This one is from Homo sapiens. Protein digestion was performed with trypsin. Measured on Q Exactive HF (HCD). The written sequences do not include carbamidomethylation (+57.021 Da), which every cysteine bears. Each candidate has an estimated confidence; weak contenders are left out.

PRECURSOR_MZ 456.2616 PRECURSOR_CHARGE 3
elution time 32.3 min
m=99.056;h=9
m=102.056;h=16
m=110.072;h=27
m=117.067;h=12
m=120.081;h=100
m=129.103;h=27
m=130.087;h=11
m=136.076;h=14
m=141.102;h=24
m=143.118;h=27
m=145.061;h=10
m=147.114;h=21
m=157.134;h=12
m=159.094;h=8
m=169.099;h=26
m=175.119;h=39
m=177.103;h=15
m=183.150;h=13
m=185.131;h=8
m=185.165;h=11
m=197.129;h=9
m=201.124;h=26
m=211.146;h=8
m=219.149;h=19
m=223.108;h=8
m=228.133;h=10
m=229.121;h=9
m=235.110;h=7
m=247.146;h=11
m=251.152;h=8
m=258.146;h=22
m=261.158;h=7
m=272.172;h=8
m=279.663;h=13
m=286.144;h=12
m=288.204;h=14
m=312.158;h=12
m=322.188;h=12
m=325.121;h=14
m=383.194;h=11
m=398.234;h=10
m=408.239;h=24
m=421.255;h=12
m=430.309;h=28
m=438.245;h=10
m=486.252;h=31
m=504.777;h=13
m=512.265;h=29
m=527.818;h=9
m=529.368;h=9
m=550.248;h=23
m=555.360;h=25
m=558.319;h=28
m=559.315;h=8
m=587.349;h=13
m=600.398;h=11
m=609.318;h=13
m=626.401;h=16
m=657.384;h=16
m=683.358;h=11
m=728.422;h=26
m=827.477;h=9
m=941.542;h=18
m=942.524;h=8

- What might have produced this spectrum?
  1. GSPAINVAVHVFR (very strong)

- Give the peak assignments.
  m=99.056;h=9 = n/a
m=102.056;h=16 = n/a
m=110.072;h=27 = H immonium
m=117.067;h=12 = a2
m=120.081;h=100 = F immonium
m=129.103;h=27 = n/a
m=130.087;h=11 = n/a
m=136.076;h=14 = n/a
m=141.102;h=24 = n/a
m=143.118;h=27 = n/a
m=145.061;h=10 = b2
m=147.114;h=21 = n/a
m=157.134;h=12 = n/a
m=159.094;h=8 = n/a
m=169.099;h=26 = n/a
m=175.119;h=39 = y1
m=177.103;h=15 = n/a
m=183.150;h=13 = n/a
m=185.131;h=8 = n/a
m=185.165;h=11 = n/a
m=197.129;h=9 = n/a
m=201.124;h=26 = n/a
m=211.146;h=8 = n/a
m=219.149;h=19 = n/a
m=223.108;h=8 = n/a
m=228.133;h=10 = n/a
m=229.121;h=9 = n/a
m=235.110;h=7 = n/a
m=247.146;h=11 = n/a
m=251.152;h=8 = n/a
m=258.146;h=22 = n/a
m=261.158;h=7 = n/a
m=272.172;h=8 = n/a
m=279.663;h=13 = y4++
m=286.144;h=12 = n/a
m=288.204;h=14 = n/a
m=312.158;h=12 = n/a
m=322.188;h=12 = y2
m=325.121;h=14 = n/a
m=383.194;h=11 = n/a
m=398.234;h=10 = n/a
m=408.239;h=24 = y11+++
m=421.255;h=12 = y3
m=430.309;h=28 = n/a
m=438.245;h=10 = n/a
m=486.252;h=31 = n/a
m=504.777;h=13 = n/a
m=512.265;h=29 = n/a
m=527.818;h=9 = y9++
m=529.368;h=9 = n/a
m=550.248;h=23 = n/a
m=555.360;h=25 = n/a
m=558.319;h=28 = y4
m=559.315;h=8 = n/a
m=587.349;h=13 = n/a
m=600.398;h=11 = n/a
m=609.318;h=13 = n/a
m=626.401;h=16 = n/a
m=657.384;h=16 = y5
m=683.358;h=11 = n/a
m=728.422;h=26 = y6
m=827.477;h=9 = y7
m=941.542;h=18 = y8
m=942.524;h=8 = n/a